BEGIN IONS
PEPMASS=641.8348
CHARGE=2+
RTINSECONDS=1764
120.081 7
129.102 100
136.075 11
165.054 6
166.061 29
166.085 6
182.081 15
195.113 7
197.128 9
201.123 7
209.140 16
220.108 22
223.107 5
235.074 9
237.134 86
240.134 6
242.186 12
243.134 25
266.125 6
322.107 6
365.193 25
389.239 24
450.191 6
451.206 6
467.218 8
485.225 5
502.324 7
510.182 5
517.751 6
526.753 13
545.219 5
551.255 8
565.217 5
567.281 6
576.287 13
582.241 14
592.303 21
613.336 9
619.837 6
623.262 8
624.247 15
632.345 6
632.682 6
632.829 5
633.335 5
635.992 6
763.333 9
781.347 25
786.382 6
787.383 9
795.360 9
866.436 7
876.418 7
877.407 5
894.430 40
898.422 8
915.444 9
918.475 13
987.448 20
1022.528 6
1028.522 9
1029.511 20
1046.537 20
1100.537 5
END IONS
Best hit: VHQGETELKEL - 99%
Modified residues: none; Elemental formula: C55H91N15O20; Theoretical neutral mass: 1281.6565 Da; Bonds covered: 8 of 10; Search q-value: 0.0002; Protein match: Glutamate-rich WD repeat-containing protein 1 (GRWD1, Q9BQ67); Protein's organism: Homo sapiens; Order not fixed by the main ion series: G4-E5, T6-E7
Fragment ions:
a2: 209.140
b2: 237.134
internal-LK: 242.186
y2-H2O: 243.134
internal-HQ: 266.125
b3: 365.193
y3: 389.239
y4: 502.324
b5: 551.255
b10-H2O(2+): 567.281
b10(2+): 576.287
y10(2+): 592.303
precursor-H2O(2+): 632.829
precursor-H2O(2+) M+1: 633.335
b7-H2O: 763.333
b7: 781.347
a8: 866.436
b8-H2O: 876.418
b8-NH3: 877.407
b8: 894.430
y8: 918.475
b9: 1022.528
y9-H2O: 1028.522
y9-NH3: 1029.511
y9: 1046.537

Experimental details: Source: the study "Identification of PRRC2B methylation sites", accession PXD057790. In terms of species, the sample is from Homo sapiens. The peptides come from proteins digested with chymotrypsin. The peptide ions were fragmented by HCD; the mass spectrometer was Q Exactive.